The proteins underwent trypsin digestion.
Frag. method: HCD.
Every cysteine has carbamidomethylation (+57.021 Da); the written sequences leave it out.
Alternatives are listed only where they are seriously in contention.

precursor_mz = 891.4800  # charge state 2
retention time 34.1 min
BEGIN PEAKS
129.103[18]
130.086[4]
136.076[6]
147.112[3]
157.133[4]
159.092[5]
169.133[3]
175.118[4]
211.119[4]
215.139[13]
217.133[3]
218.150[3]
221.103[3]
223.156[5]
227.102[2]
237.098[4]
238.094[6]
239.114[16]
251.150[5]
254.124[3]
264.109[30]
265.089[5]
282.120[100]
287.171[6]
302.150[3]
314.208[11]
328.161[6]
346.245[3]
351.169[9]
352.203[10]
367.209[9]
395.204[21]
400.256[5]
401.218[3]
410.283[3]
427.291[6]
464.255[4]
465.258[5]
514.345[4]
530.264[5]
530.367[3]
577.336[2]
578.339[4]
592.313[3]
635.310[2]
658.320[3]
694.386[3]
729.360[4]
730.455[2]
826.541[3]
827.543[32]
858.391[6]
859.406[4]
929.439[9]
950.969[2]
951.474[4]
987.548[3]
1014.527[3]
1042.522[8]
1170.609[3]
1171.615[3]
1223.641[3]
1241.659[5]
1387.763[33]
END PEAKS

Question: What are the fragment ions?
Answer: y1-H2O 129.103, y1-NH3 130.086, y1 147.112, y2 218.150, int HL-CO 223.156, int HL 251.150, a2 254.124, b2-H2O 264.109, b2 282.120, int PGF 302.150, y3 346.245, a3 367.209, b3 395.204, int PGFV 401.218, int PGFVE 530.264, y5 530.367, int PGFVEQ 658.320, y13^2+ 694.386, y9 987.548, y13 1387.763

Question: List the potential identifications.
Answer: (+43.01)-THLPGFVEQAEALKAK
Confidence: high

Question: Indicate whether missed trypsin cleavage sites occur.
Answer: Missed cleavages: 1; C-terminal to K14.

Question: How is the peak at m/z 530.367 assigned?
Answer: Peak m/z 530.367 -> y5: the last 5 residues (ALKAK), charge 1+.

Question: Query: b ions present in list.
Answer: b2 and b3.

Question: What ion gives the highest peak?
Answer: The peak at m/z 282.120 comes from b2, that is, the first 2 residues (TH), charge 1+.